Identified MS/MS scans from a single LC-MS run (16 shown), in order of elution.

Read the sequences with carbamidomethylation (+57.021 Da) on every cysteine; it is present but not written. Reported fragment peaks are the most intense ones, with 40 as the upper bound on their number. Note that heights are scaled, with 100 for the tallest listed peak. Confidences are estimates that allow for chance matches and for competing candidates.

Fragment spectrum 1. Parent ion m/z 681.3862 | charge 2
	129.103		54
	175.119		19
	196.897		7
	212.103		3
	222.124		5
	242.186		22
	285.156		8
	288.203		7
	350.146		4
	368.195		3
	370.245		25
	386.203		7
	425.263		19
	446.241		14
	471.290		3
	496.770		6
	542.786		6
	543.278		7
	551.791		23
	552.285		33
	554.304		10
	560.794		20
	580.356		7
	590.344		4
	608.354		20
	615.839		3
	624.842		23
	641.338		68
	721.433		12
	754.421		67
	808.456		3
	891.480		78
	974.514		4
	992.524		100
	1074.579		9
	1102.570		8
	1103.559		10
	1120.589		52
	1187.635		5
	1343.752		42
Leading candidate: LKQTHISEHIR
Conf.: 0.99
Mods: none
Theoretical neutral mass: 1360.7575 Da
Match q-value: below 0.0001
Source protein: HECT-type E3 ubiquitin transferase (SMACR_06263, A0A8S8ZDN5)
Position in protein: 1850-1860
Assignments:
- y1, 175.119
- b2, 242.186
- y2, 288.203
- b3, 370.245
- y3, 425.263
- y7++, 446.241
- b4, 471.290
- y8++, 496.770
- y9-H2O++, 551.791
- y9-NH3++, 552.285
- y4, 554.304
- y9++, 560.794
- a5, 580.356
- b5-H2O, 590.344
- b5, 608.354
- y10-H2O++, 615.839
- y10++, 624.842
- y5, 641.338
- b6, 721.433
- y6, 754.421
- b7, 808.456
- y7, 891.480
- y8-H2O, 974.514
- y8, 992.524
- b9, 1074.579
- y9-H2O, 1102.570
- y9-NH3, 1103.559
- y9, 1120.589
- b10, 1187.635

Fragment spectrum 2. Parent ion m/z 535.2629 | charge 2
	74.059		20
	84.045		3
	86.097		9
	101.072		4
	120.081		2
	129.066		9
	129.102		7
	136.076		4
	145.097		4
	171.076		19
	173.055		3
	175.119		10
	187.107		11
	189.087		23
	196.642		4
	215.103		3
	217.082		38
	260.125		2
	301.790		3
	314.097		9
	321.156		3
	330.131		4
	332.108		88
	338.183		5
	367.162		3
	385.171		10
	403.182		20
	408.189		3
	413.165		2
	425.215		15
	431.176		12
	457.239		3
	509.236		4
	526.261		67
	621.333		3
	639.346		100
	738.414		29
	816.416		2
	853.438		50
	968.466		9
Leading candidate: TDDVITSYR
Conf.: 0.99
Mods: none
Theoretical neutral mass: 1068.5088 Da
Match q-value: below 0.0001
Source protein: Pyruvate dehydrogenase E1 component subunit alpha, mitochondrial (SMACR_05316, A0A8S8ZWJ1)
Position in protein: 137-145
Assignments:
- a1, 74.059
- immonium L/I, 86.097
- immonium Y, 136.076
- y1, 175.119
- internal-DV-CO, 187.107
- a2, 189.087
- internal-DV, 215.103
- b2, 217.082
- b3-H2O, 314.097
- y2-NH3, 321.156
- internal-DDV, 330.131
- b3, 332.108
- y2, 338.183
- a4, 403.182
- y3-NH3, 408.189
- b4-H2O, 413.165
- y3, 425.215
- b4, 431.176
- y4-NH3, 509.236
- y4, 526.261
- y5-H2O, 621.333
- y5, 639.346
- y6, 738.414
- y7, 853.438
- y8, 968.466

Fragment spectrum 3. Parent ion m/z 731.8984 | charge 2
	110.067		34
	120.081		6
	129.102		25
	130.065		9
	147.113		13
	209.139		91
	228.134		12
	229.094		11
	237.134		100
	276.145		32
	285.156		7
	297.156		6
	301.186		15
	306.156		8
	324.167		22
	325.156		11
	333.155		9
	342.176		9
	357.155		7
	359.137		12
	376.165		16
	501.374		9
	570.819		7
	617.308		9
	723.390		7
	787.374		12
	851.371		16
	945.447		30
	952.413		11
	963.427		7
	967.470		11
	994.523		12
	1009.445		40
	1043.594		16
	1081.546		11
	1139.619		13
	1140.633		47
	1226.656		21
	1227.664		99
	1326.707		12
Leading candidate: HVSPPEEADKLLK
Conf.: 0.90
Mods: none
Theoretical neutral mass: 1461.7827 Da
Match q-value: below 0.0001
Source protein: GA4 desaturase (SMACR_01528, A0A8S8ZZE0)
Position in protein: 199-211
Assignments:
- y1-H2O, 129.102
- y1, 147.113
- a2, 209.139
- b2, 237.134
- b3-H2O, 306.156
- b3, 324.167
- y4, 501.374
- prec-NH3++, 723.390
- y10, 1139.619
- y11, 1226.656

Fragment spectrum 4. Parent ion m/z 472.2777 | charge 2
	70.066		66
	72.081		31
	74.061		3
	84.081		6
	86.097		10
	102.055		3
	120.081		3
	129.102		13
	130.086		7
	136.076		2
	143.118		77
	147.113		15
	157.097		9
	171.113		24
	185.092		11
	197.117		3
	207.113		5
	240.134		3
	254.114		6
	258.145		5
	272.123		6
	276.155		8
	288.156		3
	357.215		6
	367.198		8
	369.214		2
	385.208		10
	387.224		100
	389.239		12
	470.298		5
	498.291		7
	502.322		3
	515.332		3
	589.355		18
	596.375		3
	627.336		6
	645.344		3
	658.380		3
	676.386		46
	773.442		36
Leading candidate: AVPSSILEK
Conf.: 0.99
Mods: none
Theoretical neutral mass: 942.5386 Da
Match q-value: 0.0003
Source protein: BTB domain transcription factor (SMACR_00291, A0A8S9A470)
Position in protein: 103-111
Assignments:
- immonium P, 70.066
- immonium V, 72.081
- immonium K-NH3, 84.081
- immonium L/I, 86.097
- immonium E, 102.055
- y1-H2O, 129.102
- y1-NH3, 130.086
- a2, 143.118
- y1, 147.113
- internal-PS-CO, 157.097
- b2, 171.113
- internal-PS, 185.092
- internal-PSS-H2O, 254.114
- y2-H2O, 258.145
- internal-PSS, 272.123
- y2, 276.155
- internal-SSI, 288.156
- internal-PSSI, 385.208
- y7++, 387.224
- y3, 389.239
- internal-PSSIL, 498.291
- y4, 502.322
- y5, 589.355
- internal-PSSILE, 627.336
- y6-H2O, 658.380
- y6, 676.386
- y7, 773.442

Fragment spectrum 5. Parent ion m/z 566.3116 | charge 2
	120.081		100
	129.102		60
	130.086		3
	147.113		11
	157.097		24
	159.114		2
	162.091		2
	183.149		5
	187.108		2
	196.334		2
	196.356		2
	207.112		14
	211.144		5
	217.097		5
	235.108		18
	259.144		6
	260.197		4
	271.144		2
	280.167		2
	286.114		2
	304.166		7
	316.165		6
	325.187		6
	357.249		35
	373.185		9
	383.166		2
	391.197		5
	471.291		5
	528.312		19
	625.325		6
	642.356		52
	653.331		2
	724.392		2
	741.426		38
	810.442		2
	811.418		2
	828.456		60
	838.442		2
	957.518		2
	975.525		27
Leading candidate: GVFSVNGNPIK
Conf.: 0.99
Mods: none
Theoretical neutral mass: 1130.6084 Da
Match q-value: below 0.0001
Source protein: beta-galactosidase (SMACR_06980, A0A8S8ZLJ7)
Position in protein: 323-333
Assignments:
- immonium F, 120.081
- a2, 129.102
- y1-NH3, 130.086
- y1, 147.113
- b2, 157.097
- internal-SV-CO, 159.114
- internal-PI-CO, 183.149
- internal-SV, 187.108
- internal-FS-CO, 207.112
- internal-PI, 211.144
- internal-FS-H2O, 217.097
- internal-FS, 235.108
- y2, 260.197
- internal-NGN, 286.114
- b3, 304.166
- internal-NPI, 325.187
- y3, 357.249
- b4-H2O, 373.185
- internal-NGNP, 383.166
- b4, 391.197
- y4, 471.291
- y5, 528.312
- y6-NH3, 625.325
- y6, 642.356
- y7-NH3, 724.392
- y7, 741.426
- y8-H2O, 810.442
- y8, 828.456
- y9-H2O, 957.518
- y9, 975.525

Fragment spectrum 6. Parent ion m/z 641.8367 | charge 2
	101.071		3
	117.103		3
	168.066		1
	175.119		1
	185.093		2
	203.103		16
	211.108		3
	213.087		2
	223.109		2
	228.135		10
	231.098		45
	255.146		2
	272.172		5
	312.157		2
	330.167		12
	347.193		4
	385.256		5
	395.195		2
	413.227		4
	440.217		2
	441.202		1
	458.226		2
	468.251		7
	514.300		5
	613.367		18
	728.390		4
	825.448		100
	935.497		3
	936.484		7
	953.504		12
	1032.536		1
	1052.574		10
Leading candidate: TEVQPDVELPR
Conf.: 0.99
Mods: none
Theoretical neutral mass: 1281.6565 Da
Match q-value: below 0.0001
Source protein: Involucrin repeat protein (SMACR_04816, A0A8S8ZXQ8)
Position in protein: 1583-1593
Assignments:
- immonium Q, 101.071
- y1, 175.119
- a2, 203.103
- b2-H2O, 213.087
- internal-VQ, 228.135
- b2, 231.098
- y2-NH3, 255.146
- y2, 272.172
- b3-H2O, 312.157
- b3, 330.167
- y3, 385.256
- y7++, 413.227
- b4-H2O, 440.217
- b4-NH3, 441.202
- b4, 458.226
- y8-H2O++, 468.251
- y4, 514.300
- y5, 613.367
- y6, 728.390
- y7, 825.448
- y8-H2O, 935.497
- y8-NH3, 936.484
- y8, 953.504
- y9, 1052.574

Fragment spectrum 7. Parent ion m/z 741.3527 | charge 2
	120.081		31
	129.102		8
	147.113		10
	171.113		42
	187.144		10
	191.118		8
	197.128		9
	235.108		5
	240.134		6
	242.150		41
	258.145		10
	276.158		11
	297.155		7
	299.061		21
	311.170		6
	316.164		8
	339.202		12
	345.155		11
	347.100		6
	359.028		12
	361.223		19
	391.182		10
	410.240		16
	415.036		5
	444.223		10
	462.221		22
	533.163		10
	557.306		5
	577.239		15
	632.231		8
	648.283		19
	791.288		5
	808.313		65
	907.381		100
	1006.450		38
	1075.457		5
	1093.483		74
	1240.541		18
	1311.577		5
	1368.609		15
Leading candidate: IGAFSVVCADADEK
Conf.: 0.99
Mods: only the fixed ones
Theoretical neutral mass: 1480.6868 Da
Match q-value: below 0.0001
Source protein: Aspartate aminotransferase (SMACR_08142, A0A8S8ZH96)
Position in protein: 289-302
Assignments:
- immonium F, 120.081
- y1-H2O, 129.102
- y1, 147.113
- b2, 171.113
- internal-FS, 235.108
- b3, 242.150
- y2-H2O, 258.145
- y2, 276.158
- internal-CAD, 347.100
- y3, 391.182
- y4, 462.221
- b6-H2O, 557.306
- y6, 648.283
- y7-NH3, 791.288
- y7, 808.313
- y8, 907.381
- y9, 1006.450
- y10, 1093.483
- y11, 1240.541
- y12, 1311.577
- y13, 1368.609

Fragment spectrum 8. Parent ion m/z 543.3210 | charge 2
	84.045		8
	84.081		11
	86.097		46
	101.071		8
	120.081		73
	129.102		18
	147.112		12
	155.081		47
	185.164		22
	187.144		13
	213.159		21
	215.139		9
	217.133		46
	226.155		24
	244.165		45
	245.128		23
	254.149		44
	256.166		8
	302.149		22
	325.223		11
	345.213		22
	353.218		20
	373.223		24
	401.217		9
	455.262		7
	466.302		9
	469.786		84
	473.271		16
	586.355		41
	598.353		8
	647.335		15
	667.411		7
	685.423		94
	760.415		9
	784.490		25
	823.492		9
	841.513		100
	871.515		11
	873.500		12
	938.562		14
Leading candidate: FPGVVIQTPK
Conf.: 0.99
Mods: none
Theoretical neutral mass: 1084.6281 Da
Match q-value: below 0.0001
Source protein: DSBA-like thioredoxin domain-containing protein (SMACR_05327, A0A8S8ZSL3)
Position in protein: 78-87
Assignments:
- immonium Q-NH3, 84.045
- immonium K-NH3, 84.081
- immonium L/I, 86.097
- immonium Q, 101.071
- immonium F, 120.081
- y1-H2O, 129.102
- y1, 147.112
- internal-PG, 155.081
- internal-VI-CO, 185.164
- internal-VI, 213.159
- a2, 217.133
- y2-H2O, 226.155
- y2, 244.165
- b2, 245.128
- internal-PGV, 254.149
- internal-GVV, 256.166
- b3, 302.149
- y3, 345.213
- internal-PGVV, 353.218
- a4, 373.223
- b4, 401.217
- y4-H2O, 455.262
- internal-PGVVI, 466.302
- y9++, 469.786
- y4, 473.271
- y5, 586.355
- y6-H2O, 667.411
- y6, 685.423
- y7, 784.490
- y8, 841.513
- y9, 938.562

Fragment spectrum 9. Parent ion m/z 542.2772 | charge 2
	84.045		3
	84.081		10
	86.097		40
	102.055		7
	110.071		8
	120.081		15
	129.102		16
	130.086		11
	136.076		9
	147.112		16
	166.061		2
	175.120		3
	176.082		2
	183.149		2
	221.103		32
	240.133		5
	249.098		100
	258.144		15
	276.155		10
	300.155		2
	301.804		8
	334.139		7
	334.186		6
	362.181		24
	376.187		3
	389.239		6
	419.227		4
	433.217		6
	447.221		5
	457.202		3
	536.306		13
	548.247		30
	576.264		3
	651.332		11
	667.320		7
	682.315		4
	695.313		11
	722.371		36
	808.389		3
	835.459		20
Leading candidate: [Gln->pyro-Glu]-QHIADFLEK
Conf.: 0.99
Mods: cyclisation to pyroglutamate on the N-terminus
Theoretical neutral mass: 1082.5397 Da
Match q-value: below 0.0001
Source protein: Glutamate pyruvate transaminase (SMACR_06144, A0A8S8ZJI5)
Position in protein: 128-136
Assignments:
- a1, 84.045
- immonium K-NH3, 84.081
- immonium L/I, 86.097
- immonium E, 102.055
- immonium H, 110.071
- immonium F, 120.081
- y1-H2O, 129.102
- y1-NH3, 130.086
- y1, 147.112
- a2, 221.103
- b2, 249.098
- y2-H2O, 258.144
- y2, 276.155
- internal-IAD, 300.155
- internal-ADF, 334.139
- a3, 334.186
- b3, 362.181
- internal-DFL, 376.187
- y3, 389.239
- b4, 433.217
- internal-IADF, 447.221
- y4, 536.306
- b5, 548.247
- y5, 651.332
- a6, 667.320
- b6, 695.313
- y6, 722.371
- b7, 808.389
- y7, 835.459

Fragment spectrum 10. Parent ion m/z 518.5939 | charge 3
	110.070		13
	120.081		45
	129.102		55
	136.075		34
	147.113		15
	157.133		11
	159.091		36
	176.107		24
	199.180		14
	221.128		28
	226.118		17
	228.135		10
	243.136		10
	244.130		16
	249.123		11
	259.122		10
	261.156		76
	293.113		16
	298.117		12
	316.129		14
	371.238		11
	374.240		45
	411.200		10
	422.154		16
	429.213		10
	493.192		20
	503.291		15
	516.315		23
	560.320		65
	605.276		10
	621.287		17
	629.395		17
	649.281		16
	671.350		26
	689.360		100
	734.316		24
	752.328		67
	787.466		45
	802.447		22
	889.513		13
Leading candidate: MKYEEAIEWLNK
Conf.: 0.99
Mods: none
Theoretical neutral mass: 1552.7596 Da
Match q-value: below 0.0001
Source protein: asparagine--tRNA ligase (SMACR_02218, A0A8S8ZUV0)
Position in protein: 421-432
Assignments:
- y1-H2O, 129.102
- immonium Y, 136.075
- y1, 147.113
- immonium W, 159.091
- internal-LN, 228.135
- internal-IE, 243.136
- y2-NH3, 244.130
- y2, 261.156
- internal-YE, 293.113
- internal-EW-H2O, 298.117
- internal-EW, 316.129
- y3, 374.240
- internal-IEW-H2O, 411.200
- internal-YEE, 422.154
- internal-IEW, 429.213
- internal-YEEA, 493.192
- y4, 560.320
- y5-H2O, 671.350
- y5, 689.360
- b6-H2O, 734.316
- b6, 752.328
- y6, 802.447

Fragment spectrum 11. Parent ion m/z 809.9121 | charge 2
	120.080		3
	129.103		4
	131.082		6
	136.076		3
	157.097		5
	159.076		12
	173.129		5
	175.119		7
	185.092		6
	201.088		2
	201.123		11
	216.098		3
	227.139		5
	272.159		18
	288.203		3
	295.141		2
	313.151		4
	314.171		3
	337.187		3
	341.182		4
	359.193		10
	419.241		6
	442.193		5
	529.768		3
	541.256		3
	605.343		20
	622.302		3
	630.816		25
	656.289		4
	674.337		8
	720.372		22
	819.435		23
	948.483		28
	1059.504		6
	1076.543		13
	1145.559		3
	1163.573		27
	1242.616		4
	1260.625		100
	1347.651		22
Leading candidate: SALSPSQEVDSVMLR
Conf.: 0.99
Mods: none
Theoretical neutral mass: 1617.8032 Da
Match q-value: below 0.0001
Source protein: Nucleoporin NUP188 (SMACR_02230, A0A8S8ZMT2)
Position in protein: 570-584
Assignments:
- a2, 131.082
- internal-SP-CO, 157.097
- b2, 159.076
- internal-LS-CO, 173.129
- y1, 175.119
- internal-SP, 185.092
- internal-LS, 201.123
- internal-SQ, 216.098
- b3, 272.159
- y2, 288.203
- internal-PSQ-H2O, 295.141
- internal-PSQ, 313.151
- b4-H2O, 341.182
- b4, 359.193
- y3, 419.241
- internal-PSQE, 442.193
- y9-H2O++, 529.768
- y5, 605.343
- y11-NH3++, 622.302
- y11++, 630.816
- internal-PSQEVD, 656.289
- y12++, 674.337
- y6, 720.372
- y7, 819.435
- y8, 948.483
- y9-NH3, 1059.504
- y9, 1076.543
- y10-H2O, 1145.559
- y10, 1163.573
- y11-H2O, 1242.616
- y11, 1260.625
- y12, 1347.651

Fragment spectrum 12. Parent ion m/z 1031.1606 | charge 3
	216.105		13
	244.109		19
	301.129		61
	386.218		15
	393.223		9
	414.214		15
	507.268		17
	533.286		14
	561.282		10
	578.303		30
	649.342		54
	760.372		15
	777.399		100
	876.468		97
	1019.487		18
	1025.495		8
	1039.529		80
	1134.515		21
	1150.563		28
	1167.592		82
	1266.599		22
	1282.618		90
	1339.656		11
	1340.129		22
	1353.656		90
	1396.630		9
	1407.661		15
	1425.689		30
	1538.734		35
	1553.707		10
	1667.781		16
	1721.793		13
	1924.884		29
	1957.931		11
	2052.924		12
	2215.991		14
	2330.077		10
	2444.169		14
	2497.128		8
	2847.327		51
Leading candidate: GWGLFSNKEDKYQNAADQYVQAANAFR
Conf.: 0.99
Mods: none
Theoretical neutral mass: 3090.4584 Da
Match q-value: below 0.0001
Source protein: Vesicular-fusion protein SEC17 (SMACR_02395, A0A8S8ZJ07)
Position in protein: 22-48
Assignments:
- b2, 244.109
- b3, 301.129
- a4, 386.218
- y3, 393.223
- b4, 414.214
- y4, 507.268
- a5, 533.286
- b5, 561.282
- y5, 578.303
- y6, 649.342
- y7-NH3, 760.372
- y7, 777.399
- y8, 876.468
- b9, 1019.487
- prec-NH3+++, 1025.495
- y9, 1039.529
- b10, 1134.515
- y10-NH3, 1150.563
- y10, 1167.592
- y11, 1282.618
- y12, 1353.656
- b12-H2O, 1407.661
- b12, 1425.689
- y14, 1538.734
- b14, 1667.781
- b15-NH3, 1721.793
- b17, 1924.884
- y17, 1957.931
- b18, 2052.924
- b19, 2215.991
- y21, 2444.169
- b22-NH3, 2497.128

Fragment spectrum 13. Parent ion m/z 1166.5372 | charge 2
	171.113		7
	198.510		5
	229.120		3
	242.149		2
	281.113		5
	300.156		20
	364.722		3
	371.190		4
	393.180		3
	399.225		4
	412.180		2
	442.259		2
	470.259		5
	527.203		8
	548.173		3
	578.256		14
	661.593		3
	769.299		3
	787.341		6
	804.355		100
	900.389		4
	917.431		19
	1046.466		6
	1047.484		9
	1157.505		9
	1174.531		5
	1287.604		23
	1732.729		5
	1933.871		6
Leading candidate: GIEVAMDDDVIQELPEGQDMK
Conf.: 0.99
Mods: none
Theoretical neutral mass: 2331.0610 Da
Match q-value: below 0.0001
Source protein: Grh/CP2 DB domain-containing protein (SMACR_06421, A0A8S8ZEQ4)
Position in protein: 732-752
Assignments:
- b2, 171.113
- internal-EV, 229.120
- internal-IQ, 242.149
- b3, 300.156
- internal-IQE, 371.190
- y3, 393.180
- b4, 399.225
- internal-PEGQ, 412.180
- b5, 470.259
- y5, 578.256
- y7-NH3, 787.341
- y7, 804.355
- y8, 917.431
- y9, 1046.466
- y10-NH3, 1157.505
- y10, 1174.531
- y11, 1287.604
- y17, 1933.871

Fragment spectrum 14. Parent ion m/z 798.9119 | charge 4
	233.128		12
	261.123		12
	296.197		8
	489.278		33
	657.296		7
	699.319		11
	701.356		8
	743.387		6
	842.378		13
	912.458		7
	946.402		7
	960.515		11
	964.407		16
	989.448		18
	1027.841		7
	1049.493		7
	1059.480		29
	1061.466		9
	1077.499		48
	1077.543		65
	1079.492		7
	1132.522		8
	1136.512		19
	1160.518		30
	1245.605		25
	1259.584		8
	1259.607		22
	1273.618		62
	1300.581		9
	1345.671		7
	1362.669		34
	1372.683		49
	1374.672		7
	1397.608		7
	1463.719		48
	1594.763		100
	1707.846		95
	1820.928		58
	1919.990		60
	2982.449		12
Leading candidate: LPSSYRGDGGSPVVILMTGLDGYRPDNTVR
Conf.: 0.90
Mods: none
Theoretical neutral mass: 3191.6033 Da
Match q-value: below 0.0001
Source protein: Pigment biosynthesis protein Ayg1 (SMACR_06814, A0A8S8ZN73)
Position in protein: 225-254
Assignments:
- internal-PVV, 296.197
- y4, 489.278
- y6, 701.356
- b15++, 743.387
- a11, 1049.493
- b11-H2O, 1059.480
- b11, 1077.499
- y9, 1077.543
- b13, 1273.618
- y12, 1362.669
- b14, 1372.683
- y13, 1463.719
- y14, 1594.763
- y15, 1707.846
- y16, 1820.928
- y17, 1919.990
- y28, 2982.449
Probably co-isolated: ISPYFFNAGDFYR [z=2] - y5 657.296, y7 842.378, y8 989.448, y9 1136.512

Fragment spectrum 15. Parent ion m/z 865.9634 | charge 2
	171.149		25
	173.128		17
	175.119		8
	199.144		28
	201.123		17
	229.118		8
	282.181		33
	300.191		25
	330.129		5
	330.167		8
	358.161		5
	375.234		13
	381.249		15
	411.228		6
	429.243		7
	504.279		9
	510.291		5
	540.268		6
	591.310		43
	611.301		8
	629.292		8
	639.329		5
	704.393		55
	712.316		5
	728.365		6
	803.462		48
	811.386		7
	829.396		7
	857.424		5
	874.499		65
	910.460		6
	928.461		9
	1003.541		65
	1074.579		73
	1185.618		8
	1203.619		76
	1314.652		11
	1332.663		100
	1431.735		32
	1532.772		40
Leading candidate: VVTVEEAEAVISESIR
Conf.: 0.99
Mods: none
Theoretical neutral mass: 1729.9098 Da
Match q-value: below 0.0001
Source protein: Uncharacterized protein (SMACR_07974, A0A8S8ZUF5)
Position in protein: 592-607
Assignments:
- a2, 171.149
- internal-VT-CO, 173.128
- y1, 175.119
- b2, 199.144
- internal-VT, 201.123
- internal-VE, 229.118
- b3-H2O, 282.181
- b3, 300.191
- internal-EEA, 330.129
- internal-TVE, 330.167
- internal-VEE, 358.161
- y3, 375.234
- b4-H2O, 381.249
- y8-NH3++, 429.243
- y4, 504.279
- b5-H2O, 510.291
- y5, 591.310
- b6-H2O, 639.329
- y6, 704.393
- y7, 803.462
- b8, 857.424
- y8, 874.499
- b9-H2O, 910.460
- b9, 928.461
- y9, 1003.541
- y10, 1074.579
- y11-H2O, 1185.618
- y11, 1203.619
- y12-H2O, 1314.652
- y12, 1332.663
- y13, 1431.735
- y14, 1532.772

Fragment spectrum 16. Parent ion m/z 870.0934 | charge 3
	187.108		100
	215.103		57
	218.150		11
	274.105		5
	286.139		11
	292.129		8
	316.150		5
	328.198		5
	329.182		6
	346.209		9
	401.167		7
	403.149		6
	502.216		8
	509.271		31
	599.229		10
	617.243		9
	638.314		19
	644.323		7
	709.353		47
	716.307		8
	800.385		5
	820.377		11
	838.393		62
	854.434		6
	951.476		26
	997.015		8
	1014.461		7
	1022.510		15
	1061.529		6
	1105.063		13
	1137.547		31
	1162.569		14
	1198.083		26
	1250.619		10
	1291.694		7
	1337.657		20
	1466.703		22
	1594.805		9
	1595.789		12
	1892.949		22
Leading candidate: DVADSEVANLKESLDALEAEYQAK
Conf.: 0.99
Mods: none
Theoretical neutral mass: 2607.2552 Da
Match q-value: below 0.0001
Source protein: Uncharacterized protein (SMACR_03465, A0A8S8ZXP4)
Position in protein: 400-423
Assignments:
- a2, 187.108
- b2, 215.103
- y2, 218.150
- internal-ADS, 274.105
- b3, 286.139
- internal-YQ, 292.129
- internal-SEV, 316.150
- y3-H2O, 328.198
- y3-NH3, 329.182
- y3, 346.209
- b4, 401.167
- internal-ADSE, 403.149
- y4, 509.271
- b6-H2O, 599.229
- b6, 617.243
- y5, 638.314
- y6, 709.353
- b7, 716.307
- y7-H2O, 820.377
- y7, 838.393
- y15++, 854.434
- y8, 951.476
- b10, 1014.461
- y9, 1022.510
- y10, 1137.547
- y11, 1250.619
- y12, 1337.657
- y13, 1466.703
- y14, 1594.805
- y17, 1892.949

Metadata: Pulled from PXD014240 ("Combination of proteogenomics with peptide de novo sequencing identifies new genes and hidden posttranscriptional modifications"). The sample was taken from Sordaria macrospora. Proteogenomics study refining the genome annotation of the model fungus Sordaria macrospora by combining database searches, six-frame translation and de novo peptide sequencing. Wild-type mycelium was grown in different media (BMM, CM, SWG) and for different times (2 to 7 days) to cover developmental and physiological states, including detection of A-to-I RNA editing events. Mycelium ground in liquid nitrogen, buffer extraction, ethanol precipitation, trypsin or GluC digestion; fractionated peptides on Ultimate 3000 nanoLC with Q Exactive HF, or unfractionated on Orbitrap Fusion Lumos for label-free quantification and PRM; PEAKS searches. Sample conditions: strain: R19027 (wild type); genotype: wild type; genome: PRJNA391581; material: mycelium; time: 7 days; medium: BMM liquid medium; method: trypsin digestion, pH 8. The peptides result from digestion with trypsin.